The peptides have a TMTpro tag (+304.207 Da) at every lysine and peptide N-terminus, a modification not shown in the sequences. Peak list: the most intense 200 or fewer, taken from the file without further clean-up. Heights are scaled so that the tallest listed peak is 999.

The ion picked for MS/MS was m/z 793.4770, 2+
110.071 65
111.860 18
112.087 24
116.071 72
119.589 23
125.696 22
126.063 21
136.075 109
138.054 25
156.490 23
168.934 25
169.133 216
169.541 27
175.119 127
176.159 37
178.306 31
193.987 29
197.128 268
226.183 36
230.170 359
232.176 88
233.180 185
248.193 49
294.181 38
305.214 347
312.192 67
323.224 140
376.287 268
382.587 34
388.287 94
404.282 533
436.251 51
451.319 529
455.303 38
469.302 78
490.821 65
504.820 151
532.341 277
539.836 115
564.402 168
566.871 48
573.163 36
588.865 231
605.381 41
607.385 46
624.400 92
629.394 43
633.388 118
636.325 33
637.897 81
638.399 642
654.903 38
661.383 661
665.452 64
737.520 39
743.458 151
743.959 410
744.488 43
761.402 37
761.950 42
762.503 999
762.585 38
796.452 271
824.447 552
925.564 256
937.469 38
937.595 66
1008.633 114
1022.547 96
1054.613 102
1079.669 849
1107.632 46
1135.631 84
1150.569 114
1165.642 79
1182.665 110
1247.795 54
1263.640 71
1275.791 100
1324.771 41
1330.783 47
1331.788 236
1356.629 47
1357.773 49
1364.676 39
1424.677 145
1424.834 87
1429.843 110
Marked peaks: 451.319 y1 +K; 564.402 y2 +L; 665.452 y3 +T; 762.503 y4 +P; 925.564 y5 +Y; 1054.613 y6 +E; 1182.665 y7 +Q; 404.282 b1 +V; 532.341 b2 +Q; 661.383 b3 +E; 824.447 b4 +Y; 1022.547 b6 +PT; 1135.631 b7 +L; 744.488 y4-H2O; 1165.642 y7-NH3; 376.287 a1; 633.388 a3; 796.452 a4; 1107.632 a7; 294.181 internal PTL-H2O; 312.192 internal PTL; 136.075 immonium Y; 305.214 tag ion
Possible peptides:
1. VQEYPTLK [0.99]
Modified residues: only the fixed ones
Backbone bonds with an ion: 7 of 7
Taxon: Mus musculus
Precursor neutral mass: 1584.939 Da

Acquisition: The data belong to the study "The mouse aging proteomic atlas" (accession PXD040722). Organism of origin: Mus musculus. Experimental condition: strain: C57BL/6J; genotype: wild type; mixed in run: ages 6, 15, 24 and 30 months. Proteins were subjected to digestion with trypsin. Spectra from Orbitrap Fusion Lumos.